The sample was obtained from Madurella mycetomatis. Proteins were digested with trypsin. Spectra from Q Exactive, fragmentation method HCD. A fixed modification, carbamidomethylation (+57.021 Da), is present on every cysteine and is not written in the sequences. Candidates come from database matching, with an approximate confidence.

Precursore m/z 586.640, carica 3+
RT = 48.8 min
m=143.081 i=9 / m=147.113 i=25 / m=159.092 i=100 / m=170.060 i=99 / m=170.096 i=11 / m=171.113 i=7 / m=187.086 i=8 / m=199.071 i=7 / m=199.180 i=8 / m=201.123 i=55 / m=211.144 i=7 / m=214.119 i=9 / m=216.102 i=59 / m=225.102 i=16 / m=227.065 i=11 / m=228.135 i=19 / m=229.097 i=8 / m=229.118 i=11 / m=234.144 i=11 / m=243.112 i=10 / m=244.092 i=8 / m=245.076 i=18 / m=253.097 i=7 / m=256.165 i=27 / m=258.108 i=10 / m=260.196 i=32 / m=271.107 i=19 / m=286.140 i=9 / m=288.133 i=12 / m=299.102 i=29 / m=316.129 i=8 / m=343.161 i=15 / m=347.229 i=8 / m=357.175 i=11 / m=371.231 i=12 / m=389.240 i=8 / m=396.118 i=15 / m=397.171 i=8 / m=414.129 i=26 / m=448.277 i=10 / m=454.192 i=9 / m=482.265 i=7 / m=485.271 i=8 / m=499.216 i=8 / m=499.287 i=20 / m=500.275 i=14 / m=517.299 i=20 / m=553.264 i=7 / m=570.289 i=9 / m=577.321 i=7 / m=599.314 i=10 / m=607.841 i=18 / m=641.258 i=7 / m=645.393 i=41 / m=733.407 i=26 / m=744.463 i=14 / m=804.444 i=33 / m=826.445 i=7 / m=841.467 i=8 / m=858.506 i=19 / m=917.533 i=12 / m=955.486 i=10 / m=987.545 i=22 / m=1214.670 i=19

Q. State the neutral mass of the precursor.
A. A neutral mass of 1756.898 Da follows from (m/z − 1.00728) × 3.

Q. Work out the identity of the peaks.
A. y_1 at 147.113, imm. W at 159.092, IGG internal at 228.135, y_2 at 260.196, DIG internal at 286.140, a_2 at 288.133, b_2 at 316.129, ENV internal at 343.161, LEN internal at 357.175, y_3-H2O at 371.231, y_3 at 389.240, y_8-H2O++ at 485.271, y_4-H2O at 499.287, y_4-NH3 at 500.275, y_4 at 517.299, y_11++ at 607.841, y_5 at 645.393, y_6 at 744.463, y_7 at 858.506, y_8 at 987.545, y_11 at 1214.670

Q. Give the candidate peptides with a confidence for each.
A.
- WEDIGGLENVKQELK [very high]
Likely interfering peptide: AALLAGVETLSK/2 at m/z 586.85, with b_2 at 143.081, y_2 at 234.144, b_3 at 256.165, y_3 at 347.229, y_4 at 448.277, y_5 at 577.321, y_7 at 733.407, y_8 at 804.444, y_9 at 917.533